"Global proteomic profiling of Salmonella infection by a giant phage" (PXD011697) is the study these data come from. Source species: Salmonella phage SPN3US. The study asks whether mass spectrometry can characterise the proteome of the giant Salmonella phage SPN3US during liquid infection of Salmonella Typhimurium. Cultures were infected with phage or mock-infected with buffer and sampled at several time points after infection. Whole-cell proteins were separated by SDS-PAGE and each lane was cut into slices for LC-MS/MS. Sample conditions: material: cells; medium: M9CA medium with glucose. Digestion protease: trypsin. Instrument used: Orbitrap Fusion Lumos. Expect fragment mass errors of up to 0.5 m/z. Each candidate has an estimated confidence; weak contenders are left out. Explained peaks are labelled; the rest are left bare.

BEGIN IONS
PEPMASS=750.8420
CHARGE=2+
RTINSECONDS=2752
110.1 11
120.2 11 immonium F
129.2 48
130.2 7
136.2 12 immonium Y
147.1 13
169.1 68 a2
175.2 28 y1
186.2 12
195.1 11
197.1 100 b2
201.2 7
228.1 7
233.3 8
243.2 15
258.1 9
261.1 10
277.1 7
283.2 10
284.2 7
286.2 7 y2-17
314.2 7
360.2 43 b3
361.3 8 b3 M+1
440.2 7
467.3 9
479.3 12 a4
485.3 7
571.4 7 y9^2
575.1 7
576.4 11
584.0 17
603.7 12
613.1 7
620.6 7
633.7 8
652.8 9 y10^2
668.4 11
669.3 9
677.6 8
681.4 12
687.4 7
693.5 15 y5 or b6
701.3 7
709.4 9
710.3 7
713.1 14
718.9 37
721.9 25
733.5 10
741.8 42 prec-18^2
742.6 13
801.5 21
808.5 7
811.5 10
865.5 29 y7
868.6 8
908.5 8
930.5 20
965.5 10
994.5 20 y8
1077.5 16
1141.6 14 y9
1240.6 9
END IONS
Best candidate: (+26)-VAYFEGDNEM(ox)KR
Est. probability: 0.70
Precursor neutral mass: 1499.669 Da